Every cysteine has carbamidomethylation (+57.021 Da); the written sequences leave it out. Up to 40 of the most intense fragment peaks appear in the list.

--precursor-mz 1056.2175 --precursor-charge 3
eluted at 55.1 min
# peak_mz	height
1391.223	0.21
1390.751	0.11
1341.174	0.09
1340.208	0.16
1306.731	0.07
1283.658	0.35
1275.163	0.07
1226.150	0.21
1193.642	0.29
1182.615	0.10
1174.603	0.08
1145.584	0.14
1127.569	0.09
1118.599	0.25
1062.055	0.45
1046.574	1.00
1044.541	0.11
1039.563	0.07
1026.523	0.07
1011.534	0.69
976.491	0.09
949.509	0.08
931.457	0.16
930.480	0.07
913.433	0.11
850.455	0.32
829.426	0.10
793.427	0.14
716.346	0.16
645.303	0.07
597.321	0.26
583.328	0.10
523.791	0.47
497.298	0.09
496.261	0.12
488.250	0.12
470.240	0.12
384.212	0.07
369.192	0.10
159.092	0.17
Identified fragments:
y10: 1046.57
y19++: 1011.53
y10++: 523.79
y20++: 1062.06
y24++: 1283.66
y8: 850.46
y11: 1193.64
y21++: 1118.60
y23++: 1226.15
imm. W: 159.09
b8: 931.46
y25++: 1340.21
y7: 793.43
b10: 1145.58
b4-H2O: 470.24
y4: 496.26
b4: 488.25
b8-H2O: 913.43
b9: 1044.54
y22++: 1182.62
b5-H2O: 583.33
b3-H2O: 369.19
b10-H2O: 1127.57
b9-H2O: 1026.52
y12: 1306.73
internal-PSGQFQ: 645.30
Top hit: LSWTLDSQLTPSGQFQALFPVGPVTPSHR
P(correct): 99%
Modifications: none
Calculated mass: 3165.6247 Da
Share of listed intensity explained: 79%
Bonds covered: 13 of 28
Precursor neutral mass: 3165.631 Da
Order taken from the database: L1-T4, P11-A17, P20-V21, P23-T25, P26-R29

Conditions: The peptide ions were fragmented by HCD. The sample consists of synthetic peptides.